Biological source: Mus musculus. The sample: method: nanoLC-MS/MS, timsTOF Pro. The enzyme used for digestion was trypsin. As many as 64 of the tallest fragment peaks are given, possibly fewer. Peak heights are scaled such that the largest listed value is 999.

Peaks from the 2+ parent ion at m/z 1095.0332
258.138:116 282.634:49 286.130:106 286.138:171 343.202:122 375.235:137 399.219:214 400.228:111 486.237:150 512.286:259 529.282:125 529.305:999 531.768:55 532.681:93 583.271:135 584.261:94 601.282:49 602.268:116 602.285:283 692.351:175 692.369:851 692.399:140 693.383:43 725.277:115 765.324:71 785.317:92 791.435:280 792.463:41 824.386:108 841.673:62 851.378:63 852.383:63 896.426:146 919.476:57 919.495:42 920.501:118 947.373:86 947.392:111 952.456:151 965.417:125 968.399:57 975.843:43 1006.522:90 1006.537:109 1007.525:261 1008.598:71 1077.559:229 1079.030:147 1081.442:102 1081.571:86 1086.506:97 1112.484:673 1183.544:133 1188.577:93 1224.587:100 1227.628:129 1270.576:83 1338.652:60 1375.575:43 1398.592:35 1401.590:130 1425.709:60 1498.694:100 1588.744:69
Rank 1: [Carbamidomethyl]-DIISDYSNFASQVYGPLSR, moderate, 70%
Peak labels:
* 286.138 = b2+
* 375.235 = y3+
* 399.219 = b3+
* 512.286 = y5-NH3+
* 529.305 = y5+
* 583.271 = b5-H2O+
* 601.282 = b5+
* 692.369 = y6+
* 791.435 = y7+
* 851.378 = b7+
* 852.383 = b7+ M+1
* 919.495 = y8+
* 947.392 = b8-H2O+
* 952.456 = y17++
* 965.417 = b8+
* 1006.537 = y9+
* 1077.559 = y10+
* 1086.506 = prec-NH3++
* 1112.484 = b9+
* 1183.544 = b10+
* 1270.576 = b11+
* 1398.592 = b12+
* 1425.709 = y13+